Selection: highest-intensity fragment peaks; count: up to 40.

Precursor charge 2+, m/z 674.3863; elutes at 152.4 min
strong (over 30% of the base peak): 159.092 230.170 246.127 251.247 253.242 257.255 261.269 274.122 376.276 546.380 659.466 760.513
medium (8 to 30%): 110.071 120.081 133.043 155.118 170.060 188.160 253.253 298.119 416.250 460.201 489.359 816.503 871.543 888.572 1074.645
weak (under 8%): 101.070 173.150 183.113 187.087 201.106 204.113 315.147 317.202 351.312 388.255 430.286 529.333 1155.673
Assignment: C[+57.0215]LWQTLGLK[+229.1629]
Confidence: 99%
Runners-up: -
Calculated monoisotopic mass: 1346.7583 Da
Mass error: -0.2 ppm
Share of listed intensity explained: 52%
Bonds covered: 7 of 8
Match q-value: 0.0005
Protein match: Uncharacterized protein (MGAL_10B048345, A0A8B6EE40)
Location: 242-250
Species: Mytilus galloprovincialis
Neutral mass: 1346.758 Da
Peak labels:
101.070 → imm. Q
133.043 → a1
159.092 → imm. W
230.170 → whole tag
246.127 → a2
274.122 → b2
315.147 → internal-WQ
376.276 → y1
460.201 → b3
489.359 → y2
546.380 → y3
659.466 → y4
760.513 → y5
871.543 → y6-NH3
888.572 → y6
1074.645 → y7

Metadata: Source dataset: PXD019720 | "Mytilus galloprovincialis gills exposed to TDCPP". The sample material stems from Mytilus galloprovincialis. Recorded for this sample: run type: fraction series; material: gills; mixed conditions: control, solvent control (acetone) and TDCPP 10 µg/L at 7 and 28 days; extract: high pH reversed-phase peptide fraction; fraction: fraction 7. Digestion was done with trypsin. The measurements were made on LTQ Orbitrap Elite.